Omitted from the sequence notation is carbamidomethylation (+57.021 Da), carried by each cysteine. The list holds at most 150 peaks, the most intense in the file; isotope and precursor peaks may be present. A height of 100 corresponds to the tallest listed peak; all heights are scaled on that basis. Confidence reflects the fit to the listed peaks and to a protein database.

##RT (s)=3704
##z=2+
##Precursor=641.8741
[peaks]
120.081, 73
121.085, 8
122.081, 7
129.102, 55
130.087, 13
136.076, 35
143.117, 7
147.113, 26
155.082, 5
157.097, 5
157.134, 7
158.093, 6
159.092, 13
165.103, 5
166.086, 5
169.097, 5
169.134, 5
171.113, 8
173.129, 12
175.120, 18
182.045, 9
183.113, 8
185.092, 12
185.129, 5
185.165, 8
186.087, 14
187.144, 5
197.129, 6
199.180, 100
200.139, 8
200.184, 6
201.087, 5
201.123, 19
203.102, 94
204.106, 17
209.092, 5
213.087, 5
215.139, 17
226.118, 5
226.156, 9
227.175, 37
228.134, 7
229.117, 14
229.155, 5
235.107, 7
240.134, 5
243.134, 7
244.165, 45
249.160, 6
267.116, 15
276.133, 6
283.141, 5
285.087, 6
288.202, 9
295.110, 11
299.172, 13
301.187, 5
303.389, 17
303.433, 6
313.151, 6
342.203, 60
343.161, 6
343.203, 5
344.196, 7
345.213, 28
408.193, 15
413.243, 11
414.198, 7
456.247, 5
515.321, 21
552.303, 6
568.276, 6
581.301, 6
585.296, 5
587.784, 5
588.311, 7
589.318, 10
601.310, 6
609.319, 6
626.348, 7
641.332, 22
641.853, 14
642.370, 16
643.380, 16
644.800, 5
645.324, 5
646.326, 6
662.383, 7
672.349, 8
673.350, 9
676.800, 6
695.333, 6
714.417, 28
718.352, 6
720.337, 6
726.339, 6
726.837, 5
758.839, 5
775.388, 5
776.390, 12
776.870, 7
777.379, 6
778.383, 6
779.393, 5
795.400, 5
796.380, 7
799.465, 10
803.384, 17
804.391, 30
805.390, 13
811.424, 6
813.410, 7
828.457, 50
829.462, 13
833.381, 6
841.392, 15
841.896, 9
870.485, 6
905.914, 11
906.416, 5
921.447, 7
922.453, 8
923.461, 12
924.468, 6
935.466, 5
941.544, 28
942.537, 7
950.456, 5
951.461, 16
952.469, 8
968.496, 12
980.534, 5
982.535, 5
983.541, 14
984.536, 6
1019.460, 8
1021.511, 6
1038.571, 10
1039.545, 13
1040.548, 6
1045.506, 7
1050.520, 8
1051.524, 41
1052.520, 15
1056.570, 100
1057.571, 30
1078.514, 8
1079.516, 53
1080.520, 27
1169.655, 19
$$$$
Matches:
#1 ILDLNAQGLTPK | 99%
Elemental formula: C57H99N15O18
Theoretical neutral mass: 1281.7293 Da
Intensity explained: 36%
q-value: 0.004
Stretches of unproven order: A6-Q7, G8-L9
Identified fragments: 129.102: y(1)-18, 130.087: y(1)-17, 147.113: y(1), 199.180: a(2), 200.184: a(2) 13C, 226.156: y(2)-18, 227.175: b(2), 244.165: y(2), 299.172: int LNA, 342.203: b(3), 343.161: int DLN, 343.203: b(3) 13C, 345.213: y(3), 414.198: int DLNA, 456.247: int LDLN, 515.321: y(5), 552.303: b(5)-17, 626.348: y(6)-17, 714.417: y(7), 811.424: y(8)-17, 828.457: y(8), 829.462: y(8) 13C, 941.544: y(9), 1039.545: y(10)-17, 1040.548: y(10)-17 13C, 1056.570: y(10), 1057.571: y(10) 13C, 1169.655: y(11)

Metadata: The enzyme used for digestion was trypsin. Fragmentation: HCD.